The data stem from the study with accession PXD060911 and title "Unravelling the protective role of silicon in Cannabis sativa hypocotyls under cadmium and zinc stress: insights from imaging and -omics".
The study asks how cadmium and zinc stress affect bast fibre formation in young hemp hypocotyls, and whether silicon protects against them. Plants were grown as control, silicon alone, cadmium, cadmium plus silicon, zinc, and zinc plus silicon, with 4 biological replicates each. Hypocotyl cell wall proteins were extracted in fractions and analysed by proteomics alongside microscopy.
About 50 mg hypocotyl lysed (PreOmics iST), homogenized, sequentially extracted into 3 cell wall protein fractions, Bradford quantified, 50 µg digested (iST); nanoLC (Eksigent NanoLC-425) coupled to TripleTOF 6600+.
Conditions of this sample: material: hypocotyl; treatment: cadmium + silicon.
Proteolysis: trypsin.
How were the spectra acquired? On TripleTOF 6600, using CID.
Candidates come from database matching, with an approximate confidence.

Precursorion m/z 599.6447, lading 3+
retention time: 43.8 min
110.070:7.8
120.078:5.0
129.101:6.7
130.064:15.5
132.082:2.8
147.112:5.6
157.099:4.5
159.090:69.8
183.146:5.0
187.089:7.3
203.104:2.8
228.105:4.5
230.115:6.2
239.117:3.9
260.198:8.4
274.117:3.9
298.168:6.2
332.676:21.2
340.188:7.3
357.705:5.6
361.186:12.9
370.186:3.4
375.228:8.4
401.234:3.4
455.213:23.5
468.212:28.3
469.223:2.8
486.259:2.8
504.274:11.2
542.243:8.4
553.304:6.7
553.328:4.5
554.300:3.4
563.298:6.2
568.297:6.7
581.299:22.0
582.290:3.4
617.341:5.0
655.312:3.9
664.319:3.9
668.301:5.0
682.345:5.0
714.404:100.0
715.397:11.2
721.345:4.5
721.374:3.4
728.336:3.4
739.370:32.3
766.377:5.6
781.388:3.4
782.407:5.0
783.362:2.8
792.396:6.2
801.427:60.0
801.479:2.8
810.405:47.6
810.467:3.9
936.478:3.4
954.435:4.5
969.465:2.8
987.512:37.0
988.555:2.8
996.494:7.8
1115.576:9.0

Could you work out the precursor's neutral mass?
Subtract 1.00728 from the m/z and multiply the result by 3: 1795.912 Da.

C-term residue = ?
Lysine (K)

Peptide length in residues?
It contains 17 residues.

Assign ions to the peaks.
y1 +K 147.112
y2 +L 260.198
y3 +D 375.228
y4 +E 504.274
y5 +I 617.341
y6 +P 714.404
y6++ 357.705
y7 +S 801.427
y8 +W 987.512
y10 +GA 1115.576
b2 +HT 239.117
b5 +TGA 468.212
b6 +L 581.299
b7 +T 682.345
b8 +G 739.370
b8++ 370.186
b9 +A 810.405
b10 +W 996.494
y1-H2O 129.101
y4-H2O 486.259
b6-H2O 563.298
b7-H2O++ 332.676
b8-H2O 721.374
b8-H2O++ 361.186
b9-H2O 792.396
a6 553.304
int TT 203.104
int TGA 230.115
int WS 274.117
int PIE 340.188
int PIED 455.213
int PIEDL 568.297
immonium H 110.070
immonium W 159.090

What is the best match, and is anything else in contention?
1. HTTGALTGAWSPIEDLK (prob. 99%)

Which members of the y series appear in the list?
y1, y2, y3, y4, y5, y6, y7, y8 and y10.

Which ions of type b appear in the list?
b2, b5, b6, b7, b8, b9 and b10.

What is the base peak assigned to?
The ion y6 gives the peak at m/z 714.404; it corresponds to the last 6 residues (PIEDLK), charge 1+.